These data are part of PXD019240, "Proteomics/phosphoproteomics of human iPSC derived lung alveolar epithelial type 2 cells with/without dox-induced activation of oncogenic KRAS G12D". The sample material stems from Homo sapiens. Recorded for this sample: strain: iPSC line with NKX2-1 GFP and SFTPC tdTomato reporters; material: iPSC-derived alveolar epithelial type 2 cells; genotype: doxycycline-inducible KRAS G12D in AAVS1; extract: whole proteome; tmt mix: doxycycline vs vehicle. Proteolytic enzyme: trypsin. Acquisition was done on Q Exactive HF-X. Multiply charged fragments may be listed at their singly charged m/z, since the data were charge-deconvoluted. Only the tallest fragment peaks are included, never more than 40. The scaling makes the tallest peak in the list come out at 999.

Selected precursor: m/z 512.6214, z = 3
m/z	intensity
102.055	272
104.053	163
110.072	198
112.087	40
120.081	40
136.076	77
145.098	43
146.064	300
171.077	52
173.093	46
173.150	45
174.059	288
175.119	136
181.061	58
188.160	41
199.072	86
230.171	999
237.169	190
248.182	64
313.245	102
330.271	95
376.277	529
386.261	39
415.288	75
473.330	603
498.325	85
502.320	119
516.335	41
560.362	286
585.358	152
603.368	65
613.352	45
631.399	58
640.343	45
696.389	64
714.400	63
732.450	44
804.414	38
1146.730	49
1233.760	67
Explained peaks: 376.277 is y(1) | 473.330 is y(2) | 237.169 is y(2)++ | 560.362 is y(3) | 631.399 is y(4) | 732.450 is y(5) | 1146.730 is y(7) | 1233.760 is y(8) | 174.059 is b(1) | 804.414 is b(5) | 146.064 is a(1) | 145.098 is int. TA-CO | 173.093 is int. TA | 415.288 is int. GK[TMT6plex] | 498.325 is int. GK[TMT6plex]T-H2O | 502.320 is int. SGK[TMT6plex] | 516.335 is int. GK[TMT6plex]T | 603.368 is int. SGK[TMT6plex]T | 102.055 is immonium E | 104.053 is immonium M | 230.171 is tag ion
Peptide call: [Acetyl]-MESGK[TMT6plex]TASPK[TMT6plex] - almost certain, 99%
Chemical formula: C60[13C]8H116N14[15N]2O21S | Monoisotopic mass: 1534.8431 Da | Precursor mass error: -0.5 ppm | Organism: Homo sapiens | Neutral mass: 1534.842 Da | Order taken from the database: G4-K5